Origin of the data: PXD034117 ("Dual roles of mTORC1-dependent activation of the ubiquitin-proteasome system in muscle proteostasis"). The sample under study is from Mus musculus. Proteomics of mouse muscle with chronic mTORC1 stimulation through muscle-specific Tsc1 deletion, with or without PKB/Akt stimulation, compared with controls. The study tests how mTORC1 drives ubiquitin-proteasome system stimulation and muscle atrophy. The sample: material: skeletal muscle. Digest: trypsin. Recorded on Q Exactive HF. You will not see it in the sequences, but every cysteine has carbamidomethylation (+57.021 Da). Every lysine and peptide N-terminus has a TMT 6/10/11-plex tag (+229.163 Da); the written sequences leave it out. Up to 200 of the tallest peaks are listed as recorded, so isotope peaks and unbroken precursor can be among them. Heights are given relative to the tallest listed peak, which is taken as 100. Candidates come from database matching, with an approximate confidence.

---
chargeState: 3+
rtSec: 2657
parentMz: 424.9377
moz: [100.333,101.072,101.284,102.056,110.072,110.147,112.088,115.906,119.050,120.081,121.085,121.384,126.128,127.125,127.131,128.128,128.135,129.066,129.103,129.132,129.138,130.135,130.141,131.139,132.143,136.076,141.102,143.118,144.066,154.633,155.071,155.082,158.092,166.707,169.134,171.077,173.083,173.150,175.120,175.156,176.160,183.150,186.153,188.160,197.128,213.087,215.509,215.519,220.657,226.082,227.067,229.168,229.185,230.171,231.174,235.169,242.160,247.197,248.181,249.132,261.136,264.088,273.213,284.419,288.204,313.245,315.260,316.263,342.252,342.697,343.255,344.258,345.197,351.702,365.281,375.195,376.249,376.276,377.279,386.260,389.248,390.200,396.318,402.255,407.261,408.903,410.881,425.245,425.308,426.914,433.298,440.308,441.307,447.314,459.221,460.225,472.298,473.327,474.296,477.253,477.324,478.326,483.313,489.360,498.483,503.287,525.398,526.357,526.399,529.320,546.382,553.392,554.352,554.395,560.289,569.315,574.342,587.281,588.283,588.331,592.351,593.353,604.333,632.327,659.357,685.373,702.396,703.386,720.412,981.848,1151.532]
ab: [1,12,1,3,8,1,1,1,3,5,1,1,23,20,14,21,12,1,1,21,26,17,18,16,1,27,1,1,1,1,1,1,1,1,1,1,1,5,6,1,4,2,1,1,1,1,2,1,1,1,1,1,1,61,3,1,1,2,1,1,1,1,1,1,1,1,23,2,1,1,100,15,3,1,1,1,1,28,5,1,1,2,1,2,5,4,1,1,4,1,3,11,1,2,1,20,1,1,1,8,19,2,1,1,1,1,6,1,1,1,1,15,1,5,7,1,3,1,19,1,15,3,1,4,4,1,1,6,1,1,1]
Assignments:
376.28  y1
477.32  y2
592.35  y3
720.41  y4
343.26  b1
440.31  b2
553.39  b3
574.34  y3-H2O
702.40  y4-H2O
703.39  y4-NH3
351.70  y4-H2O(2+)
315.26  a1
525.40  a3
101.07  imm Q
230.17  intact tag
126.13  reporter
127.13  reporter
127.13  reporter
128.13  reporter
128.14  reporter
129.13  reporter
129.14  reporter
130.14  reporter
130.14  reporter
131.14  reporter
132.14  reporter+i
231.17  intact tag+i
316.26  a1+i
344.26  b1+i
377.28  y1+i
441.31  b2+i
478.33  y2+i
526.40  a3+i
554.40  b3+i
593.35  y3+i
Best candidate: IPIQDTK - 0.98
Modifications: only the fixed ones
Chemical formula: C52[13C]8H103N11[15N]2O16
Theoretical neutral mass: 1271.7855 Da
Intensity explained: 70%
Bonds covered: 6 of 6
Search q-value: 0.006
Protein match: Titin (Ttn, A2ASS6)
Protein positions: 26346-26352
Observed mass: 1271.791 Da